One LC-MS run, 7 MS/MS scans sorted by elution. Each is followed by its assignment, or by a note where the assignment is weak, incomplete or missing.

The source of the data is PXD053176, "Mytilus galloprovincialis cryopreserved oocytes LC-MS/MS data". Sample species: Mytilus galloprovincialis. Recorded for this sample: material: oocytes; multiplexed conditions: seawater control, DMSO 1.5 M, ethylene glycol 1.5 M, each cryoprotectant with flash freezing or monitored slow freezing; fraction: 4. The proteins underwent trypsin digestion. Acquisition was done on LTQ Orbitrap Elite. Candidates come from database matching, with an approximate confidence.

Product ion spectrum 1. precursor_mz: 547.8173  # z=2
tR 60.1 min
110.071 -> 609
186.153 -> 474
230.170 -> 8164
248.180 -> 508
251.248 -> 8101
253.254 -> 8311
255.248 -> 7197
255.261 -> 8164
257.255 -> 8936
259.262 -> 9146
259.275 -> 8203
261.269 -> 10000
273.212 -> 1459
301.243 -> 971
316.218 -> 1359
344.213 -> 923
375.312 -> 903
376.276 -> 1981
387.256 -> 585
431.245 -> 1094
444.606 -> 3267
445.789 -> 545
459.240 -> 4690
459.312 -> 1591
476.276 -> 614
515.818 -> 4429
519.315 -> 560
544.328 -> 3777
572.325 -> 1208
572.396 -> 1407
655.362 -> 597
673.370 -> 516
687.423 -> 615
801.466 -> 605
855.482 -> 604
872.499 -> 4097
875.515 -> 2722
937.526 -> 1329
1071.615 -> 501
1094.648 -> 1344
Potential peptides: no peptide assigned

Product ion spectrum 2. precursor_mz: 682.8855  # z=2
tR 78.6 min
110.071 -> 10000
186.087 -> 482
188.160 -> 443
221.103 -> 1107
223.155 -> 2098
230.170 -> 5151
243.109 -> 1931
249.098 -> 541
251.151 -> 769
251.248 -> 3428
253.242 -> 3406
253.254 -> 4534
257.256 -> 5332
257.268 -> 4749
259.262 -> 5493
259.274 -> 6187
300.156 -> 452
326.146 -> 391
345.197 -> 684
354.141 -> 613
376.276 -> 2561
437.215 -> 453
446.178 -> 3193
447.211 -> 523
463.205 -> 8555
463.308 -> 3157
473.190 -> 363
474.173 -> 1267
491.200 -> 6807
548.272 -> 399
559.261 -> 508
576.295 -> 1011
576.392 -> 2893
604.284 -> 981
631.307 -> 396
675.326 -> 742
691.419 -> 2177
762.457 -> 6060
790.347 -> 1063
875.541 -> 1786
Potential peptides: {"(tmt)-DAC(cam)VNSIK(tmt)": "50%", "another sequence or form": "50%"}
What each peak is:
mz,ion
376.276,y1
576.392,y3
345.197,b1
675.326,b4
548.272,a3
230.170,tag ion

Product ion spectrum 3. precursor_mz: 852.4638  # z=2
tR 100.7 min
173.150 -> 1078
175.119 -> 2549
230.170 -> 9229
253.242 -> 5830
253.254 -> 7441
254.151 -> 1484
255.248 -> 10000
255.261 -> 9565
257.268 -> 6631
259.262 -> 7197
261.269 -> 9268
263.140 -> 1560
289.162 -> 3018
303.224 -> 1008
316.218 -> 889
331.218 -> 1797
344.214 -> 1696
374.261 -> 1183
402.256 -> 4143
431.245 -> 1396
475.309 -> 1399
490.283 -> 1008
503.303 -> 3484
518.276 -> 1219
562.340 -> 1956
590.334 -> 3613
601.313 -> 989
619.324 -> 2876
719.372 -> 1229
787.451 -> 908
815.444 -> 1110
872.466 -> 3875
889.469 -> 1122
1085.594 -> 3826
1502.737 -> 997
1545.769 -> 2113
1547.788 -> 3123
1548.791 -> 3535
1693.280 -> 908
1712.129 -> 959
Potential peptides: {"(tmt)-NSSTPVGILTSENR": "95%"}
Monoisotopic mass: 1702.9053 Da | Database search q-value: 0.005 | Order not fixed by the main ion series: P5-V6, L9-E12
What each peak is:
mz,ion
175.119,y1
289.162,y2
719.372,y6
889.469,y8
1085.594,y10
344.214,b1
431.245,b2
518.276,b3
619.324,b4
815.444,b6
872.466,b7
601.313,b4-H2O
316.218,a1
490.283,a3
787.451,a6
254.151,internal PVG
230.170,tag ion

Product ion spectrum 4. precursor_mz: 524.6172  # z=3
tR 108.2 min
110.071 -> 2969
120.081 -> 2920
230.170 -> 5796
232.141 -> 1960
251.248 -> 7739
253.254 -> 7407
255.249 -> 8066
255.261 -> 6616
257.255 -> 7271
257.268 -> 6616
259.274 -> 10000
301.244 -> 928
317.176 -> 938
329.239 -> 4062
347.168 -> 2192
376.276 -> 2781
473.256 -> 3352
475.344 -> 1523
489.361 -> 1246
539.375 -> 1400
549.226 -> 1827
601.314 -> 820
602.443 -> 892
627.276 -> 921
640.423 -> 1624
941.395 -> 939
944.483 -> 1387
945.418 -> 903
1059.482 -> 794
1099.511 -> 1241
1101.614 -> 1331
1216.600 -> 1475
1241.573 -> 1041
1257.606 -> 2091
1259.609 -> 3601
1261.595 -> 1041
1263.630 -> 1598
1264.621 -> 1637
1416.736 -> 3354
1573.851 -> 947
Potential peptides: not identified

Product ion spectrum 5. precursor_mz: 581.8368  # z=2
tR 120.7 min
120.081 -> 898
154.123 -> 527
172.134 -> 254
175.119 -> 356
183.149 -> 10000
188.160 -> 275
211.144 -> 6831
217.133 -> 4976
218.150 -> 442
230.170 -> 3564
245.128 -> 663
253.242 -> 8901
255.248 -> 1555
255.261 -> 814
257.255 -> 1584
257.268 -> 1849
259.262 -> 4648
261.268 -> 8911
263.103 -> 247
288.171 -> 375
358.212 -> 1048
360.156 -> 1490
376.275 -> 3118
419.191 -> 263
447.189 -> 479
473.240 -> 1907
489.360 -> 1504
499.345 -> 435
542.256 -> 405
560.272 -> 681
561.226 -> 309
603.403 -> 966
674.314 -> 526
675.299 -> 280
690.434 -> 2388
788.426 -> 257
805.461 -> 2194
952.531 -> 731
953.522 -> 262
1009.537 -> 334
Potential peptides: {"(ac)-GYSPINIK(tmt)": "75%", "another sequence or form": "25%"}
What each peak is:
mz,ion
376.275,y1
489.360,y2
603.403,y3
263.103,b2
447.189,b4
560.272,b5
674.314,b6
542.256,b5-H2O
419.191,a4
230.170,tag ion

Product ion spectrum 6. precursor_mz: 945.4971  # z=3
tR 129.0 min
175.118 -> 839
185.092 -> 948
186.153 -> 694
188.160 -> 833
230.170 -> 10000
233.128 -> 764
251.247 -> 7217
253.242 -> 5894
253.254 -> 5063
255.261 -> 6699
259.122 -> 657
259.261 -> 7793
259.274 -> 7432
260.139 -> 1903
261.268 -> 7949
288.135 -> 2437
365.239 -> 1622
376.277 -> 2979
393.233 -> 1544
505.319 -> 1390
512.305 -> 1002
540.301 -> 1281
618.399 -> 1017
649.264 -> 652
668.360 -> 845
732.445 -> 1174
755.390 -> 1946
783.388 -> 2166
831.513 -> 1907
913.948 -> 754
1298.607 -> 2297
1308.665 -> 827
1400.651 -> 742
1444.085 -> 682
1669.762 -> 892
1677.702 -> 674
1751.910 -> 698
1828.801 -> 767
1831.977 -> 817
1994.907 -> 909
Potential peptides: {"(tmt)-YFQDM(ox)SEEK(tmt)EEIVNIEK(tmt)": "99%"}
Monoisotopic mass: 2833.4664 Da | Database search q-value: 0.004 | Order not fixed by the main ion series: M5-I12
What each peak is:
mz,ion
376.277,y1
505.319,y2
618.399,y3
732.445,y4
831.513,y5
393.233,b1
540.301,b2
668.360,b3
783.388,b4
365.239,a1
512.305,a2
755.390,a4
230.170,tag ion

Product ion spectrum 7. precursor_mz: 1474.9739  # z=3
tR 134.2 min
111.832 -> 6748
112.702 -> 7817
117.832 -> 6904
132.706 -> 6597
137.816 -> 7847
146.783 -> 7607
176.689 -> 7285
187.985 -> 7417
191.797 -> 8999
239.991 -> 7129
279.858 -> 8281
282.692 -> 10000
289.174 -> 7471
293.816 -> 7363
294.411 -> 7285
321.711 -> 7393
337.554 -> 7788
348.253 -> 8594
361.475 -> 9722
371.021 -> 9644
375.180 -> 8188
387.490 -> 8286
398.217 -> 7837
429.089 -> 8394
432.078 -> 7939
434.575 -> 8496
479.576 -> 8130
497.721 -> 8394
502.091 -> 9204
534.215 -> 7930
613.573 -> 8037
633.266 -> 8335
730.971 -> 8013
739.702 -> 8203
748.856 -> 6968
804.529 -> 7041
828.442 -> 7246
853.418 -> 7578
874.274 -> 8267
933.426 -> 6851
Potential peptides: none found